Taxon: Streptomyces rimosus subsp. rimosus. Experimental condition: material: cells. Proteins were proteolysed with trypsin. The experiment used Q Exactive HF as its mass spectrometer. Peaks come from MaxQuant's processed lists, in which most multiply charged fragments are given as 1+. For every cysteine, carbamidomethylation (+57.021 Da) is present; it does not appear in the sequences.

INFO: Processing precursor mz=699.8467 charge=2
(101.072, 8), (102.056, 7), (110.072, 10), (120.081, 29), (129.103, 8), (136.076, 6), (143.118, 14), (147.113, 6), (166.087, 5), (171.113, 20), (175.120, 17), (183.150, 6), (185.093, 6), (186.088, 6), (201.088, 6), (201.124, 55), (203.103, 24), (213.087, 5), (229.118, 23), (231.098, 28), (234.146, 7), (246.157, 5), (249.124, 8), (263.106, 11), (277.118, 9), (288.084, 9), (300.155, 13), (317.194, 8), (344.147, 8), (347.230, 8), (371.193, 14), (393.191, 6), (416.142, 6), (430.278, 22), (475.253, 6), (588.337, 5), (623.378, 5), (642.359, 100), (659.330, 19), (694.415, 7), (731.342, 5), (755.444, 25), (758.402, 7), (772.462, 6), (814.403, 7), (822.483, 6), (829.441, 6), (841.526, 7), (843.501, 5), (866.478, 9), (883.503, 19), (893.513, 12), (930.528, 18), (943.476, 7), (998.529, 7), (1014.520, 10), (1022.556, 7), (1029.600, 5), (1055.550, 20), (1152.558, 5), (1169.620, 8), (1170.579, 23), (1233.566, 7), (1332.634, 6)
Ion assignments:
- 101.072: Imm-Q
- 175.120: y1+
- 185.093: int(PD-CO)
- 201.124: a2+
- 213.087: int(PD)
- 229.118: b2+
- 246.157: y2+
- 288.084: int(DGD)
- 300.155: int(DLA)
- 317.194: y3+
- 344.147: b3+
- 371.193: int(DLAA)
- 416.142: int(DGDQ)
- 430.278: y4+
- 642.359: y6+
- 755.444: y7+
- 866.478: y8-NH3+
- 883.503: y8+
- 998.529: y9+
- 1055.550: y10+
- 1152.558: y11-H2O+
- 1170.579: y11+
Likeliest peptide: DLDGDQLPDLAAR
Match probability: 99%
Other contenders: -
Calculated mass: 1397.6787 Da; Intensity explained: 51%; Bond coverage: 10 of 12; Protein match: VCBS repeat-containing protein (SRIMR7_05710, A0ABY3YUD6); Residues: 243-255; Organism: Streptomyces rimosus; Measured neutral mass: 1397.679 Da